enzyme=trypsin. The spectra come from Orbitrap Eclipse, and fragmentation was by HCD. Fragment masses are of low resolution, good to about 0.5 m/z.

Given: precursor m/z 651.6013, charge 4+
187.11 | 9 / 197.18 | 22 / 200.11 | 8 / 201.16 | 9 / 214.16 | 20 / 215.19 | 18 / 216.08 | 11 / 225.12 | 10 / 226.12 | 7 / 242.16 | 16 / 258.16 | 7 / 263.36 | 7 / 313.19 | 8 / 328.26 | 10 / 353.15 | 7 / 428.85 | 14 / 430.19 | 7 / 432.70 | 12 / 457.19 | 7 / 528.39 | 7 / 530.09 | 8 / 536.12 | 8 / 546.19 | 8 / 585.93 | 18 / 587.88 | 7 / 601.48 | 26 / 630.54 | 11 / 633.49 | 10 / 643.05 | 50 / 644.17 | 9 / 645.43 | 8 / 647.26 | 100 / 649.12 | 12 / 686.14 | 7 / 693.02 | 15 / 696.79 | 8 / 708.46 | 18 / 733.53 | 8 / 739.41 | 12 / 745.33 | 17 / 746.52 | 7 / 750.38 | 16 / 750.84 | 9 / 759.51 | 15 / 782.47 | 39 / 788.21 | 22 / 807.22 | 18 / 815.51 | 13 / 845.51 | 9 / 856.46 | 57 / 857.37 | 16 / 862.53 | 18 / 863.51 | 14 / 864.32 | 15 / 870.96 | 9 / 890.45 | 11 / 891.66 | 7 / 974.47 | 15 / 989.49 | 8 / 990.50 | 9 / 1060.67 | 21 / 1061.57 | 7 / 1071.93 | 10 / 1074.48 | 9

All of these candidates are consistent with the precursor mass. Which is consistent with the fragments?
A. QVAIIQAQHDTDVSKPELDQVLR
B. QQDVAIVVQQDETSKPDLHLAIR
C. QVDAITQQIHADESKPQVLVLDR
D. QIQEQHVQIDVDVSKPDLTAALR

The answer is D, QIQEQHVQIDVDVSKPDLTAALR. Count the b and y ions that match: 7 for A, 0 for B, 5 for C and 20 for D.

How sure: 99%
Explained peaks: 214.16: a2+ | 225.12: b2-NH3+ | 242.16: b2+ | 353.15: b3-NH3+ | 428.85: y8++ | 430.19: y4+ | 585.93: y11++ | 643.05: y12++ | 647.26: precursor-H2O++++ | 693.02: y13++ | 708.46: b12-H2O++ | 750.38: y14++ | 759.51: y7+ | 782.47: y21-H2O+++ or y21-NH3+++ | 807.22: y15++ | 845.51: b7-H2O+ | 856.46: y8+ | 857.37: y8+ 13C | 870.96: y16++ | 974.47: b8-NH3+ | 989.49: y18++